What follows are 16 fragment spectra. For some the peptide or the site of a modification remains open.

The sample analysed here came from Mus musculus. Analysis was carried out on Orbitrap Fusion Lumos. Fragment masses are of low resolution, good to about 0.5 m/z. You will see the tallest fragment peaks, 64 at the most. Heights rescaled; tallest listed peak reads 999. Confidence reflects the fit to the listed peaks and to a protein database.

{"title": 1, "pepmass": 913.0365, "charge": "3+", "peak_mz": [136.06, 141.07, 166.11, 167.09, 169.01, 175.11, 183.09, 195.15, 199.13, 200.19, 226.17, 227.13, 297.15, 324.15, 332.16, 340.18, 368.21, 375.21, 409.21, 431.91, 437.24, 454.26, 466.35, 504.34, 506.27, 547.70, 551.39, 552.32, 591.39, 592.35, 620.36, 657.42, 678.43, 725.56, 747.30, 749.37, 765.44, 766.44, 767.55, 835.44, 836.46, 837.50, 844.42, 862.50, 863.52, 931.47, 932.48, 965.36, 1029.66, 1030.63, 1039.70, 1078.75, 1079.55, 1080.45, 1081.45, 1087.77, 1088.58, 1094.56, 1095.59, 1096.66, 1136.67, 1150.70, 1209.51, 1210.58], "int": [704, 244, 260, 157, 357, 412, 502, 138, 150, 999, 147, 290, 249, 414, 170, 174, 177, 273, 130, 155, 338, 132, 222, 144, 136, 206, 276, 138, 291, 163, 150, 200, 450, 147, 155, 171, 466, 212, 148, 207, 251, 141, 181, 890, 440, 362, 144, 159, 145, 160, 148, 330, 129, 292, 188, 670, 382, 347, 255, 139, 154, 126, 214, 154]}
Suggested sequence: AQPAPPELNS[Phospho]ESEDYS[Phospho]PSSSETVR (about even); AQPAPPELNSES[Phospho]EDYS[Phospho]PSSSETVR (about even)
From protein: Serine/threonine-protein kinase DCLK1 (Dclk1, Q9JLM8)
Protein positions: 727-750
Fragment annotation (top candidate):
* 136.06 = Y immonium
* 175.11 = y1
* 183.09 = b2-NH3
* 200.19 = b2
* 297.15 = b3
* 368.21 = b4
* 375.21 = y3
* 431.91 = y8++
* 466.35 = y9-H3PO4++
* 504.34 = y4
* 591.39 = y5
* 678.43 = y6
* 765.44 = y7
* 766.44 = y7 isotope
* 862.50 = y8
* 863.52 = y8 isotope
* 931.47 = y9-H3PO4
* 932.48 = y9-H3PO4 isotope
* 1030.63 = b18++
* 1039.70 = y18-H3PO4++
* 1094.56 = y10-H3PO4
* 1095.59 = y10-H3PO4 isotope
* 1209.51 = y11-H3PO4
* 1210.58 = y11-H3PO4 isotope

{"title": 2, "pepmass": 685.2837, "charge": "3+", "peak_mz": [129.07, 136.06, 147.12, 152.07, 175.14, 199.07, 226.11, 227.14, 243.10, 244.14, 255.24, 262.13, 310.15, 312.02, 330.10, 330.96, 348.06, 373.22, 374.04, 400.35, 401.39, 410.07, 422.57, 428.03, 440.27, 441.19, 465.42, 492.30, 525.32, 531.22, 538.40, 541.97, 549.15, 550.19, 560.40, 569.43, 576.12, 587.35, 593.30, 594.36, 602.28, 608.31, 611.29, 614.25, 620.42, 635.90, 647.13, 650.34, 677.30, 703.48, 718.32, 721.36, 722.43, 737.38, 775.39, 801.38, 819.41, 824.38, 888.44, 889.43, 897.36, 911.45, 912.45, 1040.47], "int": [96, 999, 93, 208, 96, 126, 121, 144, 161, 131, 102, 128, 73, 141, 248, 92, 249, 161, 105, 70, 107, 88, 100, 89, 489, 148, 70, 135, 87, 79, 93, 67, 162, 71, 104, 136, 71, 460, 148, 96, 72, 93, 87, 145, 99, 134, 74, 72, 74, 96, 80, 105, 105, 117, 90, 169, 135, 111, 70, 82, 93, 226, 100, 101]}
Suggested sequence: SRLT[Phospho]PTT[Phospho]PESSSTGTEDK (about even); SRLT[Phospho]PT[Phospho]TPESSSTGTEDK (less likely); S[Phospho]RLTPTT[Phospho]PESSSTGTEDK (less likely); S[Phospho]RLTPT[Phospho]TPESSSTGTEDK (less likely)
From protein: Sequestosome-1 (Sqstm1, Q64337)
Protein positions: 266-283
Fragment annotation (top candidate):
* 147.12 = y1
* 226.11 = b2-H2O
* 227.14 = b2-NH3
* 262.13 = y2
* 373.22 = y3-H2O
* 440.27 = b4-H3PO4
* 441.19 = b4-H3PO4 isotope
* 492.30 = y4
* 531.22 = y5-H2O
* 538.40 = b4
* 549.15 = y5
* 550.19 = y5 isotope
* 569.43 = y11++
* 650.34 = y6
* 718.32 = b6-H2O
* 737.38 = y7
* 819.41 = b7-H3PO4
* 824.38 = y8
* 911.45 = y9
* 912.45 = y9 isotope
* 1040.47 = y10

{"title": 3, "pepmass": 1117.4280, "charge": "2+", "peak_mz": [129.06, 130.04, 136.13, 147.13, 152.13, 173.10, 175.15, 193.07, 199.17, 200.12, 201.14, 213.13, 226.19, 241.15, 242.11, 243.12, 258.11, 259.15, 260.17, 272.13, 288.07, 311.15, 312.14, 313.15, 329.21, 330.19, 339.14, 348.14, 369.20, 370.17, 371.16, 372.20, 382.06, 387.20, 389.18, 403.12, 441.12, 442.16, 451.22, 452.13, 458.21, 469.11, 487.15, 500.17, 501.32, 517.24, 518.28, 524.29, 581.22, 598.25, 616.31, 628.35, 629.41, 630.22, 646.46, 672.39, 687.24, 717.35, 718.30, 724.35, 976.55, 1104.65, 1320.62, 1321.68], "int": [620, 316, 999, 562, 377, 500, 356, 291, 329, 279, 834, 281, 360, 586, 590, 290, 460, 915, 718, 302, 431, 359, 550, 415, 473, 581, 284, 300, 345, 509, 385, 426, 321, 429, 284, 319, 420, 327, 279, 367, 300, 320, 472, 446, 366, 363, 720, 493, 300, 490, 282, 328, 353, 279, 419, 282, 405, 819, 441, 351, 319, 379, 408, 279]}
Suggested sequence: AESSDS[Phospho]GAESEEEEAQEELK (about even); AESS[Phospho]DSGAESEEEEAQEELK (less likely); AES[Phospho]SDSGAESEEEEAQEELK (less likely)
From protein: Acyl-CoA-binding domain-containing protein 5 (Acbd5, Q5XG73)
Protein positions: 182-201
Fragment annotation (top candidate):
* 129.06 = y1-H2O
* 147.13 = y1
* 173.10 = a2
* 201.14 = b2
* 288.07 = b3
* 389.18 = y3
* 518.28 = y4
* 616.31 = b7-H3PO4
* 646.46 = y5
* 687.24 = b8-H3PO4
* 717.35 = y6
* 718.30 = y6 isotope
* 1320.62 = y11
* 1321.68 = y11 isotope

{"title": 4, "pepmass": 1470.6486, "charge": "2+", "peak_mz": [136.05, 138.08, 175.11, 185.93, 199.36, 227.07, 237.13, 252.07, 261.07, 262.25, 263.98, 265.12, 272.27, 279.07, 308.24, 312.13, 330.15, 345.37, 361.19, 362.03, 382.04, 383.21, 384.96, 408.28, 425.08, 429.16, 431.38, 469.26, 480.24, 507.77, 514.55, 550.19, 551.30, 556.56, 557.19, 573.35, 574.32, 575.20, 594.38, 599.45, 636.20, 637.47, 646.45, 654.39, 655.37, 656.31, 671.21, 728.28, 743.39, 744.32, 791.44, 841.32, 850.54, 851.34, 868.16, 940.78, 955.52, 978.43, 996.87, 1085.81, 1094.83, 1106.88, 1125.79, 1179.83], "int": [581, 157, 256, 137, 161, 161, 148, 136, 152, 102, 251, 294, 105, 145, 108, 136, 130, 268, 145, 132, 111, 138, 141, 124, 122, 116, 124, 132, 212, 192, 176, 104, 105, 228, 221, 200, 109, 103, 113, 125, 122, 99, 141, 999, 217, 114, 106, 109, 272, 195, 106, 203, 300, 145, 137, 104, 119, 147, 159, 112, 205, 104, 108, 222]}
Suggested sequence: unknown

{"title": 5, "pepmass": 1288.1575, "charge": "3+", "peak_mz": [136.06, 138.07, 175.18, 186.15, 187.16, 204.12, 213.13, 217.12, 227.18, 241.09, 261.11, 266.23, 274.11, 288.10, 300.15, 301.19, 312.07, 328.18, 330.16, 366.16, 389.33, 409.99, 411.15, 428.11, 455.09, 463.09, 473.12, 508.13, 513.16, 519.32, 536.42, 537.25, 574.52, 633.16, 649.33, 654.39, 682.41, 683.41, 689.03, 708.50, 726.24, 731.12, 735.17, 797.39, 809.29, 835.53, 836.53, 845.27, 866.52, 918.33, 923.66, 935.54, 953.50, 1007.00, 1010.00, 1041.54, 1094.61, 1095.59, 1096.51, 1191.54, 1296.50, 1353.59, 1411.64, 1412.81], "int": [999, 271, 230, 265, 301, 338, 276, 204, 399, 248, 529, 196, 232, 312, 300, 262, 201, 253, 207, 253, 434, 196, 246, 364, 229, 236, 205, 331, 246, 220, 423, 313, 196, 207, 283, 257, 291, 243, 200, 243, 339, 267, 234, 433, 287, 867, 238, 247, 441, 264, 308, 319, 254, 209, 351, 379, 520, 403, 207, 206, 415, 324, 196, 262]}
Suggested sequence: no peptide assigned

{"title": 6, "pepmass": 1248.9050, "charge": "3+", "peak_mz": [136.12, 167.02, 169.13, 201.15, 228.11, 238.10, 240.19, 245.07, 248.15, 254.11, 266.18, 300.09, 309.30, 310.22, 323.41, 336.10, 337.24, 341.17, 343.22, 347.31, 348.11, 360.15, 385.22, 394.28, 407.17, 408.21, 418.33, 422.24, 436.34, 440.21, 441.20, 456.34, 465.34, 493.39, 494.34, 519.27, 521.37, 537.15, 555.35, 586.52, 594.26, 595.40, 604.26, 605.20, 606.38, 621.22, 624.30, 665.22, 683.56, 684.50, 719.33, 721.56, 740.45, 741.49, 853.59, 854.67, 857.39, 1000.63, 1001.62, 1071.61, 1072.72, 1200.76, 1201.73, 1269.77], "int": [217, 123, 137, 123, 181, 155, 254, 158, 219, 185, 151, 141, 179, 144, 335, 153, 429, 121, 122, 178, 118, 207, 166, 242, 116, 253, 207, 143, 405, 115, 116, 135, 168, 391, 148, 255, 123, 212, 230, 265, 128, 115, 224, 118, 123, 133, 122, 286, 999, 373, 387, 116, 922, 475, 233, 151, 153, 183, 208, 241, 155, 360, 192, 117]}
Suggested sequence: no peptide assigned

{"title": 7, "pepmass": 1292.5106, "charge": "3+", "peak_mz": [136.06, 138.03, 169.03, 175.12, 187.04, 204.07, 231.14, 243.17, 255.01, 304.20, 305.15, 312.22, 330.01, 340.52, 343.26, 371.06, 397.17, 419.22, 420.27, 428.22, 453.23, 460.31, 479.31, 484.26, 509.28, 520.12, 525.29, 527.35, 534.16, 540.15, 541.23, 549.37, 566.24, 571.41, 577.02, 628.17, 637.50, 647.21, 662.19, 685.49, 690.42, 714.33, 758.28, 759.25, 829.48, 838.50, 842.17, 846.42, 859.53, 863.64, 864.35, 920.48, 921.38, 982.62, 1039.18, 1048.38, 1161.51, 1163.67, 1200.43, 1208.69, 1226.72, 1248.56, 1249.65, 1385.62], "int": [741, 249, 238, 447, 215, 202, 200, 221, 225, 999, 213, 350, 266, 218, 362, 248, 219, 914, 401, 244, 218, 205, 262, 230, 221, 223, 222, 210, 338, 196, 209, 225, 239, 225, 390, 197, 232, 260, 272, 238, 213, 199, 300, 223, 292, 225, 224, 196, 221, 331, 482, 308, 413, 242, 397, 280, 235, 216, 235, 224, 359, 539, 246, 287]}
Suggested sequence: no peptide assigned

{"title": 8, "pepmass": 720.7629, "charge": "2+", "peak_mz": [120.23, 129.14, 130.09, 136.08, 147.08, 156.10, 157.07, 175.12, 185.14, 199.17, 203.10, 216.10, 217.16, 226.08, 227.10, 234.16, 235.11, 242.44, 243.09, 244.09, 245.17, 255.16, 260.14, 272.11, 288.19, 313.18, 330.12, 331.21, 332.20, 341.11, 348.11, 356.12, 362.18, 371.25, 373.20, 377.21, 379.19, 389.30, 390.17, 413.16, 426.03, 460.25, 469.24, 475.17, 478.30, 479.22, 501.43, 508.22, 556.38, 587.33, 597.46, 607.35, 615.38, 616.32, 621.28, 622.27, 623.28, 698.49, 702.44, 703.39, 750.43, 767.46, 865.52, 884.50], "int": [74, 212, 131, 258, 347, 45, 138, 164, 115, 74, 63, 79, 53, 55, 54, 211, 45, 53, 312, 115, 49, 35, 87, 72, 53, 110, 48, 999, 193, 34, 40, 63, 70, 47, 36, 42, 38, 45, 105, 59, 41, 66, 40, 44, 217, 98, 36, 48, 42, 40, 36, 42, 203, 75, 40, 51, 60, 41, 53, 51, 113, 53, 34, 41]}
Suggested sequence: SSSDTS[Phospho]T[Phospho]PEELK (about even); SSSDT[Phospho]ST[Phospho]PEELK (less likely); SSS[Phospho]DTST[Phospho]PEELK (less likely)
From protein: BTB/POZ domain-containing protein 8 (Btbd8, D3YUB6)
Protein positions: 1260-1271
Fragment annotation (top candidate):
* 129.14 = y1-H2O
* 147.08 = y1 or a2
* 157.07 = b2-H2O
* 175.12 = b2
* 234.16 = a3
* 243.09 = y2-NH3
* 260.14 = y2
* 371.25 = y3-H2O
* 377.21 = b4
* 389.30 = y3
* 460.25 = b5-H2O
* 478.30 = b5
* 597.46 = y5-H2O
* 615.38 = y5
* 616.32 = y5 isotope
* 698.49 = y6-H3PO4
* 865.52 = y7-H3PO4

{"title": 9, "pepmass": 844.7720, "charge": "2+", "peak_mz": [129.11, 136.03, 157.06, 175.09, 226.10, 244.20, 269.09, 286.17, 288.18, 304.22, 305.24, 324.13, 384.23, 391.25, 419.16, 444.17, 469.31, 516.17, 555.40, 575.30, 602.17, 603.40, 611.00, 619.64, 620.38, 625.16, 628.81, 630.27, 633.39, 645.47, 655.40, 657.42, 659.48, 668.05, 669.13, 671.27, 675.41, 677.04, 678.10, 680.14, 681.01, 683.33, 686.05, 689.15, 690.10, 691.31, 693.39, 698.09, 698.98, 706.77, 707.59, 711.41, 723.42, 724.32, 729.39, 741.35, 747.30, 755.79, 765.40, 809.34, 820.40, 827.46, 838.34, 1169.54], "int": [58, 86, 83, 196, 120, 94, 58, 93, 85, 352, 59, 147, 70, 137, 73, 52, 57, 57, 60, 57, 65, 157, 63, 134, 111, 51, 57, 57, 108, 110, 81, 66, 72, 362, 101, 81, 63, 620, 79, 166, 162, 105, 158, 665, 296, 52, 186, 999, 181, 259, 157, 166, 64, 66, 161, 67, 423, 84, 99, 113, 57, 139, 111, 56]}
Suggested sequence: no reliable match

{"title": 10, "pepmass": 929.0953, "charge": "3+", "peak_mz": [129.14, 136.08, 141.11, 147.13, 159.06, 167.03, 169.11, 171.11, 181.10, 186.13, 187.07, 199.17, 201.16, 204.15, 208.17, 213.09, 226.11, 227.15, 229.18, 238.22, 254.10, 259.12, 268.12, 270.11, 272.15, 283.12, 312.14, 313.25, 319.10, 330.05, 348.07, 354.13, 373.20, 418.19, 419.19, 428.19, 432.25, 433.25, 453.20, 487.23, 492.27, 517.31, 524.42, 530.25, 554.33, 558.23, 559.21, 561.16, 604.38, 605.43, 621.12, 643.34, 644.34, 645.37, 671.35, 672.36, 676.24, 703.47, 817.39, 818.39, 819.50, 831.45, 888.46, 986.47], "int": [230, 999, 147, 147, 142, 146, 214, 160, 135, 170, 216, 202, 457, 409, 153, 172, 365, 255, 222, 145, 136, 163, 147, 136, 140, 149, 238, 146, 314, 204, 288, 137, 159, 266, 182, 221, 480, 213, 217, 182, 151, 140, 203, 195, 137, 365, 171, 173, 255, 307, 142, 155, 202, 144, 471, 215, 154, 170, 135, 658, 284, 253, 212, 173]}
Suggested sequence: DASFHIFPATSTAESS[Phospho]PAANVSVVDGK (about even); DASFHIFPATSTAES[Phospho]SPAANVSVVDGK (less likely); DASFHIFPAT[Phospho]STAESSPAANVSVVDGK (less likely); DASFHIFPATS[Phospho]TAESSPAANVSVVDGK (less likely)
From protein: Oxysterol-binding protein-related protein 6 (Osbpl6, Q8BXR9)
Protein positions: 193-219
Fragment annotation (top candidate):
* 129.14 = y1-H2O
* 147.13 = y1
* 159.06 = a2
* 169.11 = b2-H2O
* 186.13 = y2-H2O
* 187.07 = b2
* 204.15 = y2
* 259.12 = y5++
* 319.10 = y3
* 418.19 = y4
* 517.31 = y5
* 530.25 = a5
* 558.23 = b5
* 559.21 = b5 isotope
* 604.38 = y6
* 643.34 = a6
* 671.35 = b6
* 672.36 = b6 isotope
* 703.47 = y7
* 817.39 = y8
* 818.39 = b7
* 819.50 = b7 isotope
* 888.46 = y9
* 986.47 = b9

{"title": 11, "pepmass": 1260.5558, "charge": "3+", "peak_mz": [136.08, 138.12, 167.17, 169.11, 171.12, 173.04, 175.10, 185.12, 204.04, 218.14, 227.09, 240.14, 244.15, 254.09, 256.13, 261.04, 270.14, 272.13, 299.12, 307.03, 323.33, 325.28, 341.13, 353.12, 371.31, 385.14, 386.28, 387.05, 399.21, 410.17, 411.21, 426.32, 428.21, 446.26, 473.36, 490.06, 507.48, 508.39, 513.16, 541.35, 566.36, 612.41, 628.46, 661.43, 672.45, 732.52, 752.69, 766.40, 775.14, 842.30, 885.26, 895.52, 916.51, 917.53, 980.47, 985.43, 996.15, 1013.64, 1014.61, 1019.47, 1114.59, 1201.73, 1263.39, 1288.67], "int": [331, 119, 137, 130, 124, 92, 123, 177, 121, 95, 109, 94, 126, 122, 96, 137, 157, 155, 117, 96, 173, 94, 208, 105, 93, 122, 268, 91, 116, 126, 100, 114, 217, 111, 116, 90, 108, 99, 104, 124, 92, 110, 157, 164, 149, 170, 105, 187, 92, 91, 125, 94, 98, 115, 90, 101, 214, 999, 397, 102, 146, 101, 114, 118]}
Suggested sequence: none found

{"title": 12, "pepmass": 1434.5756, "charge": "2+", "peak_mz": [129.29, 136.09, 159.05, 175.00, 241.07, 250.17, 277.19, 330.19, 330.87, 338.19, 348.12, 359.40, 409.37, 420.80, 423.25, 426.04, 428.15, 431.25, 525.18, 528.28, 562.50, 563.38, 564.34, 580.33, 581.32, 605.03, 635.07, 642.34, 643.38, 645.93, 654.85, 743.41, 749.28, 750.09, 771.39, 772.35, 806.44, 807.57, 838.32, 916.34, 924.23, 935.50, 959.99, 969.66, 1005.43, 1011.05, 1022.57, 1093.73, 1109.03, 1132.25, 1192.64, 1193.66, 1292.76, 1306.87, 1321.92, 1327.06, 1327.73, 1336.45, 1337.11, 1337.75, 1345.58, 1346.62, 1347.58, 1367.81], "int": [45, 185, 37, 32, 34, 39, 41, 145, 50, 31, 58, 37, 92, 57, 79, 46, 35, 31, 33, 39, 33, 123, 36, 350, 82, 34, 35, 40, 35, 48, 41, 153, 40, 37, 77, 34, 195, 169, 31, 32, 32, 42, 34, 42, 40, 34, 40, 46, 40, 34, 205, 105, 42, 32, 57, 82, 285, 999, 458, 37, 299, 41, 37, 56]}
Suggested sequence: unidentified

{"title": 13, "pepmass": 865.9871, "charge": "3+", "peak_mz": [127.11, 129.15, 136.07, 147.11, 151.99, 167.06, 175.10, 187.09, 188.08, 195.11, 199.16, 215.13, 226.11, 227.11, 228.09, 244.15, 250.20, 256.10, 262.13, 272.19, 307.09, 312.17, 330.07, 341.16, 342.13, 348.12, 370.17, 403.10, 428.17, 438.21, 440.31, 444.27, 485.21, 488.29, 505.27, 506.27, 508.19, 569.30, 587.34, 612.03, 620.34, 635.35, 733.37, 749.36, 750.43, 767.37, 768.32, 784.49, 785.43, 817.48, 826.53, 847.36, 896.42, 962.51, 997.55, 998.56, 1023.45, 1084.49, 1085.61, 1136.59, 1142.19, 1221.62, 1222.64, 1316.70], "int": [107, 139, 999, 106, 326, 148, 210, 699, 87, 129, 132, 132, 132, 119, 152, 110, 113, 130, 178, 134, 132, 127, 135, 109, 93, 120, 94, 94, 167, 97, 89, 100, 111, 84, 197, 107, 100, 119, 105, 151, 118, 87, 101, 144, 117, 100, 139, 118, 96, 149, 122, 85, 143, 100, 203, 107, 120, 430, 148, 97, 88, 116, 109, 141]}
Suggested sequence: DVGS[Phospho]ENDFADDEHSTFEDNESR picked at isotope +1 (highly likely)
Explained intensity: 39%
From protein: Sodium channel protein type 1 subunit alpha (Scn1a, A2APX8)
Protein positions: 583-604
Stretches of unproven order: D1-V2, S4-F8, A9-D10, D11-E12, N19-E20
Fragment annotation:
* 175.10 = y1
* 187.09 = a2
* 215.13 = b2
* 244.15 = a3 or y2-H2O
* 262.13 = y2
* 272.19 = b3
* 341.16 = b4-H3PO4
* 488.29 = y4-NH3
* 505.27 = y4
* 620.34 = y5
* 733.37 = y12++
* 749.36 = y6
* 817.48 = y14-H2O++
* 826.53 = y14++
* 896.42 = y7
* 997.55 = y8
* 998.56 = y8 isotope
* 1084.49 = y9
* 1085.61 = y9 isotope
* 1142.19 = y20-H3PO4++
* 1221.62 = y10
* 1222.64 = y10 isotope

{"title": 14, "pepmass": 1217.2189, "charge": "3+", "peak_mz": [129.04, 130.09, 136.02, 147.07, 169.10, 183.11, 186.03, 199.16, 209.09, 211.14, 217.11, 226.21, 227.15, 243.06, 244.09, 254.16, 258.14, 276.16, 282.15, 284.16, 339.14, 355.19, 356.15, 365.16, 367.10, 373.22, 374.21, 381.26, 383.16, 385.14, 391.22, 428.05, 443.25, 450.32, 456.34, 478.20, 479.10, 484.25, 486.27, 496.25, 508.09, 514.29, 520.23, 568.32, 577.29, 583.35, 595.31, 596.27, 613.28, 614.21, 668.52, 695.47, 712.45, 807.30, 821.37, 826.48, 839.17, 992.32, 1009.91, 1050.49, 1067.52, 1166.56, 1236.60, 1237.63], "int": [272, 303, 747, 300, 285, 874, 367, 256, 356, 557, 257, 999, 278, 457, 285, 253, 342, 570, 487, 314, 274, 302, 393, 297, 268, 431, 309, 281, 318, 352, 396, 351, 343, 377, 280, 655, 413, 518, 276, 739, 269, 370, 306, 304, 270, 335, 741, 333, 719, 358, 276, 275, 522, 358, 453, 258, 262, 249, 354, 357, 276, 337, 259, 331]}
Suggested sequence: no peptide assigned

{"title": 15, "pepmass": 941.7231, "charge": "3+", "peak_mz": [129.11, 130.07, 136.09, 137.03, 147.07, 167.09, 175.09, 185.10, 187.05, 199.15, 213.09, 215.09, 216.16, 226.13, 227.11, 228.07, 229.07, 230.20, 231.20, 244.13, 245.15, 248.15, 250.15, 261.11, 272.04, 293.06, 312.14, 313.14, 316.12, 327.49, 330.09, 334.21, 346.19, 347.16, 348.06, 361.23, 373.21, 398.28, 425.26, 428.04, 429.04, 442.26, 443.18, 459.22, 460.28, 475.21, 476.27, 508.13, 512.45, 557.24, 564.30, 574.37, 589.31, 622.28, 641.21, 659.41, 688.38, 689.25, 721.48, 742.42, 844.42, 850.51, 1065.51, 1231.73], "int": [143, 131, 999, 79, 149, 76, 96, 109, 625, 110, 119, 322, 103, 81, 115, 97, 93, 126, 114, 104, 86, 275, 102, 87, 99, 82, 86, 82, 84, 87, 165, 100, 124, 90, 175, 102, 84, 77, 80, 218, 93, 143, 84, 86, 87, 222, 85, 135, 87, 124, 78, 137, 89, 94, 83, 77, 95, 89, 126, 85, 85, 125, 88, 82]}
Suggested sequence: DVMSDETNNEETES[Phospho]PSQEFVNITK (more likely than not); DVMS[Phospho]DETNNEETESPSQEFVNITK (less likely); DVMSDETNNEET[Phospho]ESPSQEFVNITK (less likely); DVMSDET[Phospho]NNEETESPSQEFVNITK (less likely)
From protein: Microtubule-associated protein 1B (Map1b, P14873)
Protein positions: 1138-1161
Fragment annotation (top candidate):
* 129.11 = y1-H2O
* 147.07 = y1
* 187.05 = a2
* 215.09 = b2
* 230.20 = y2-H2O
* 248.15 = y2
* 346.19 = b3
* 361.23 = y3
* 475.21 = y4
* 476.27 = y4 isotope
* 574.37 = y5
* 659.41 = b6-H2O
* 721.48 = y6
* 850.51 = y7
* 1065.51 = y9
* 1231.73 = y11-H3PO4 or b21++

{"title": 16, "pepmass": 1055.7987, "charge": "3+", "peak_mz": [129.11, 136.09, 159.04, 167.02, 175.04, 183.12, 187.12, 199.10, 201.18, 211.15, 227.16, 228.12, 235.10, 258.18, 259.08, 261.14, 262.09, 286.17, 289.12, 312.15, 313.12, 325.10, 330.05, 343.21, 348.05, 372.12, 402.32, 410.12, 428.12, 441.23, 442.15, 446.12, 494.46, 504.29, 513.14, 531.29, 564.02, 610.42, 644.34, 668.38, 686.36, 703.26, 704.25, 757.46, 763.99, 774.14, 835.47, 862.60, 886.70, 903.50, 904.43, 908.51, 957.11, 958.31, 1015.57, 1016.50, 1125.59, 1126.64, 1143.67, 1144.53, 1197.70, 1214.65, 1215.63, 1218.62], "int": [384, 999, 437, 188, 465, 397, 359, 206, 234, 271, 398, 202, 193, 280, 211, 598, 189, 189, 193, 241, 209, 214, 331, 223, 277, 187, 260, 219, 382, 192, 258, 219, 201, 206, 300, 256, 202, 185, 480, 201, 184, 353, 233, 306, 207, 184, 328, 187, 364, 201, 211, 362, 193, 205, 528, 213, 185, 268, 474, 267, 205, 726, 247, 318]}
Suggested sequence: not identified